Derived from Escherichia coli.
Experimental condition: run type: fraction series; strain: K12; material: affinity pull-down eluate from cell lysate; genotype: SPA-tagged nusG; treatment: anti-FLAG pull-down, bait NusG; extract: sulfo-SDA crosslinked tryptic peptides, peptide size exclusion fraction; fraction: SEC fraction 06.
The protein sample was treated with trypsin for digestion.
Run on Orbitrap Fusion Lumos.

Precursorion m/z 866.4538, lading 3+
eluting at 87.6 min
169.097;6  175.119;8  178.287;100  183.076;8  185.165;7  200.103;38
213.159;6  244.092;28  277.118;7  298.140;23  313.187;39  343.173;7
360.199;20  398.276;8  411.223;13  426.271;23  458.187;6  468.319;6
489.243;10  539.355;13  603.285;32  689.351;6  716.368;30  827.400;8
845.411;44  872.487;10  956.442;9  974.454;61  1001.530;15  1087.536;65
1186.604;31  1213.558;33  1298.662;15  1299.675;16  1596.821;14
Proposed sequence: AQILLGEFEPAEIVLEELNENAR, 99%
Mods: none | Chemical formula: C115H185N29O39 | Intensity explained: 81% | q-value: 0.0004 | Source protein: HTH-type transcriptional regulator MalT (malT, Q8X701) | Organism: Escherichia coli | Order not shown by the fragments: A1-Q2, G6-F8, P10-E12, N21-A22
Interpreted peaks: 1087.536 is y9, 974.454 is y8, 845.411 is y7, 313.187 is b3, 200.103 is b2, 603.285 is y5, 1186.604 is y10, 716.368 is y6, 244.092 is internal-NE, 298.140 is internal-EPA, 426.271 is b4, 360.199 is y3, 1299.675 is b12 isotope, 1298.662 is b12, 1001.530 is b9, 1596.821 is y14, 411.223 is internal-PAEI, 539.355 is b5, 872.487 is b8, 489.243 is y4, 956.442 is y8-H2O, 175.119 is y1, 827.400 is y7-H2O, 398.276 is a4, 183.076 is b2-NH3, 343.173 is y3-NH3, 185.165 is internal-IV-CO, 277.118 is internal-EF, 468.319 is internal-QILL, 169.097 is internal-PA, 213.159 is internal-IV